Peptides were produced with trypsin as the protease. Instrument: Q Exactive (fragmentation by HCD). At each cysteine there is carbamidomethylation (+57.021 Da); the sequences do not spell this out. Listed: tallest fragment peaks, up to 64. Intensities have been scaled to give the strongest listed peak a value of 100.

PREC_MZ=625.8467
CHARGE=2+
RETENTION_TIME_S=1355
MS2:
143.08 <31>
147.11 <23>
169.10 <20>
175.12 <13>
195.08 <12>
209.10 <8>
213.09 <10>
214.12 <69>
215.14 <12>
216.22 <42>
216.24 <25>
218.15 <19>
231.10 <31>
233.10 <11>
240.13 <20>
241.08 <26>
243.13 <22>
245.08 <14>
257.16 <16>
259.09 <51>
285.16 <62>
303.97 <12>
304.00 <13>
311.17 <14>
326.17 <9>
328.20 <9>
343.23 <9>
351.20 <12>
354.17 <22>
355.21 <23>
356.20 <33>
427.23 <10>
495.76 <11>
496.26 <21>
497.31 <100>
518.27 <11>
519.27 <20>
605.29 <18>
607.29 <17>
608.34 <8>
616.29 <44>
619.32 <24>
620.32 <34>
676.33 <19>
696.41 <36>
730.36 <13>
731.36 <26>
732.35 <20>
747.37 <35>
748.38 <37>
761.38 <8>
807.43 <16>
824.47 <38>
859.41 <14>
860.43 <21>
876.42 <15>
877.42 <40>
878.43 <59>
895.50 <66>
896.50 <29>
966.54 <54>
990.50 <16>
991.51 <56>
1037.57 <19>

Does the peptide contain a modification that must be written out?
No modification to report.

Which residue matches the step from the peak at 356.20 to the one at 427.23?
A gap of 71.03 fits alanine (A), residue mass 71.04.

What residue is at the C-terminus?
Lysine, written K.

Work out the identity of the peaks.
147.11 (y_1 +K) | 343.23 (y_3 +PV) | 497.31 (y_5 +PG) | 696.41 (y_7 +AQ) | 824.47 (y_8 +Q) | 895.50 (y_9 +A) | 966.54 (y_10 +A) | 1037.57 (y_11 +A) | 143.08 (b_2 +AA) | 214.12 (b_3 +A) | 285.16 (b_4 +A) | 356.20 (b_5 +A) | 427.23 (b_6 +A) | 608.34 (y_6-NH3) | 807.43 (y_8-NH3) | 257.16 (a_4) | 328.20 (a_5) | 351.20 (PGPV internal)

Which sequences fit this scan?
AAAAAAQAQPGPVK
Reliability: 0.99

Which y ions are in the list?
y1, y3, y5, y7, y8, y9, y10 and y11.